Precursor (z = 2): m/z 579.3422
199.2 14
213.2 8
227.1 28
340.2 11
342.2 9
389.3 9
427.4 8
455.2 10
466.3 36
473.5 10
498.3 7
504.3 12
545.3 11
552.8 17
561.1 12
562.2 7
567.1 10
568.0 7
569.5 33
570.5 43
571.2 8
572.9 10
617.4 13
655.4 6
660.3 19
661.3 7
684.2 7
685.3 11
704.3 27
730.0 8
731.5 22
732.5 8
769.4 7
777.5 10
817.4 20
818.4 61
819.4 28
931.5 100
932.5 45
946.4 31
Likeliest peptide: LLISADGVIEK
Confidence: 0.99
Modified residues: none
Elemental formula: C52H92N12O17
Mass error: -0.4 ppm
Matched intensity: 62%
Bonds covered: 6 of 10
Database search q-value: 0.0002
Neutral mass: 1156.670 Da
Stretches of unproven order: G7-V8, I9-K11
Ions assigned: {"y3": 389.3, "y5": 545.3, "y6": 660.3, "y7": 731.5, "y8": 818.4, "y9": 931.5, "y9++": 466.3, "b2": 227.1, "b3": 340.2, "b4": 427.4, "b5": 498.3, "b8": 769.4, "a2": 199.2, "precursor-H2O++": 570.5, "y6 isotope": 661.3, "y7 isotope": 732.5, "y8 isotope": 819.4, "y9 isotope": 932.5}

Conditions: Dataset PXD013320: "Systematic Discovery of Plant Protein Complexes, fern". Sample from Ceratopteris richardii. The sample: run type: fraction series; material: frond extract; extract: native extract, size exclusion chromatography. Proteolysis was carried out with trypsin. Spectra were acquired on Orbitrap Fusion. Fragments were measured at unit resolution, so match them within 0.5 m/z.